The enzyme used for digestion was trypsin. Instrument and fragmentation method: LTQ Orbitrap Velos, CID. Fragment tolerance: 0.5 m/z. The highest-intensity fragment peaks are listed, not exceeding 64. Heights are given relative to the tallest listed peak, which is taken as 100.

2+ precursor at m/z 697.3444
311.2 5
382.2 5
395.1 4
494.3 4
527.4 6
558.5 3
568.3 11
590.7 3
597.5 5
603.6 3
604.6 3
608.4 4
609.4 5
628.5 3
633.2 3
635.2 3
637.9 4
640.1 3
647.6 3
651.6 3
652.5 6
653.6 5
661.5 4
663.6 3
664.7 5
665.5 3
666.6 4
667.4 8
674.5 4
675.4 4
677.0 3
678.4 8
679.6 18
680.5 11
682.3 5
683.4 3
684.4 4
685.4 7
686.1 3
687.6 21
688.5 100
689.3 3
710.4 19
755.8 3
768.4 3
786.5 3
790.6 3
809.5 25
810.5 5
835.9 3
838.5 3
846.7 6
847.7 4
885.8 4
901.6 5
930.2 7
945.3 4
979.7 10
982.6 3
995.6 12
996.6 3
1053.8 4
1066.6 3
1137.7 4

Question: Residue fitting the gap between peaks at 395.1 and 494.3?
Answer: Delta = 99.2; match: valine (V) (residue mass 99.1).

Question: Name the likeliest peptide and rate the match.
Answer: QQAAWVTDVYGR
Probability: 99%

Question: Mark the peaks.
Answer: precursor-H2O²⁺ 688.5, y7 809.5, y6 710.4, y8 995.6, b5-NH3 568.3, b6-NH3 667.4, b4-NH3 382.2, y5 609.4, y7 isotope 810.5, b3-NH3 311.2, y10 1137.7, y4 494.3, y3 395.1, b6 684.4, y9 1066.6, b9-NH3 982.6, b7-NH3 768.4, y8 isotope 996.6

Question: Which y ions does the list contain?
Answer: y3, y4, y5, y6, y7, y8, y9 and y10.

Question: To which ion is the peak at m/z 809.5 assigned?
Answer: Identity of m/z 809.5: y7 - the last 7 residues (VTDVYGR), charge 1+.

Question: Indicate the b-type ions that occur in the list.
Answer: b6.